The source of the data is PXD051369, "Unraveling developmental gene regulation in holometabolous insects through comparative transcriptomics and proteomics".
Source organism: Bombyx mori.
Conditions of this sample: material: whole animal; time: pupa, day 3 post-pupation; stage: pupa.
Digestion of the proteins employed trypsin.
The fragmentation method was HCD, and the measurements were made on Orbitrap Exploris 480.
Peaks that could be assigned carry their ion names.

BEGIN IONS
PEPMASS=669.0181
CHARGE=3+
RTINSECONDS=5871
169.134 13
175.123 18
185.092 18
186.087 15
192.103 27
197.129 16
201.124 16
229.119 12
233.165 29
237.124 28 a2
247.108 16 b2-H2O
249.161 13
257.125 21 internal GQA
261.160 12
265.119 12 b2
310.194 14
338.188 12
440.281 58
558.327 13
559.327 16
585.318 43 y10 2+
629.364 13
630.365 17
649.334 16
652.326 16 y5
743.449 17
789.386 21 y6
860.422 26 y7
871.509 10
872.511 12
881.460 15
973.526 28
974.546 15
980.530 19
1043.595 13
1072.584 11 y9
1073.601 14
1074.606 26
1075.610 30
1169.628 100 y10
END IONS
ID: YTTTGQALPVIAHFC[Carbamidomethyl]LGR (highly likely)
Calculated monoisotopic mass: 2004.0251 Da
Mass error: +3.7 ppm
Intensity explained: 35%
Bond coverage: 6 of 17
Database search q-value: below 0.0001
Source protein: Major facilitator superfamily associated domain-containing protein (A0A8R2LZN8)
Taxon: Bombyx mori
Neutral mass: 2004.032 Da